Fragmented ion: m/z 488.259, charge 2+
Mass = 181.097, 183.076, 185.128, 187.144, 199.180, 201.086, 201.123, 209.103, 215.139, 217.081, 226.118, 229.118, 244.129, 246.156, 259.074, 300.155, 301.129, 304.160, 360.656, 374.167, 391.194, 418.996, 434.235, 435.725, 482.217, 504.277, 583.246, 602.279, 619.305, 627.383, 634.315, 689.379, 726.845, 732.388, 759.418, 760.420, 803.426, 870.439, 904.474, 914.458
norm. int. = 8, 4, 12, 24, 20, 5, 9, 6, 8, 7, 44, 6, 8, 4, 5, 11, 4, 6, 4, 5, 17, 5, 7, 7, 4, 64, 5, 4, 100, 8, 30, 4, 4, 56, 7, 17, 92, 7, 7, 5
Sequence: ATALDISER
Conf.: 99%
Monoisotopic mass: 974.5033 Da
Backbone bonds with an ion: 7 of 8
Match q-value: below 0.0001
From protein: diguanylate cyclase (CT1105, Q8KDE7)
Measured neutral mass: 974.503 Da
Order not fixed by the main ion series: E8-R9
Marked peaks: 619.305: y(5), 803.426: y(7), 504.277: y(4), 732.388: y(6), 226.118: b(3)-H2O, 391.194: y(3), 185.128: int. AL, 300.155: int. ALD, 201.123: int. IS, 244.129: b(3), 217.081: int. SE, 904.474: y(8), 304.160: y(2), 229.118: int. LD, 374.167: y(3)-NH3, 602.279: y(5)-NH3

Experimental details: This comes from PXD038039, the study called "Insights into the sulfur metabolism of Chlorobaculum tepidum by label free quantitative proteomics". Derived from Chlorobaculum tepidum TLS. Sample conditions: material: whole cell lysate; time: 20 hours post incubation. Digestion of the proteins employed trypsin. Note that fragmentation was by HCD.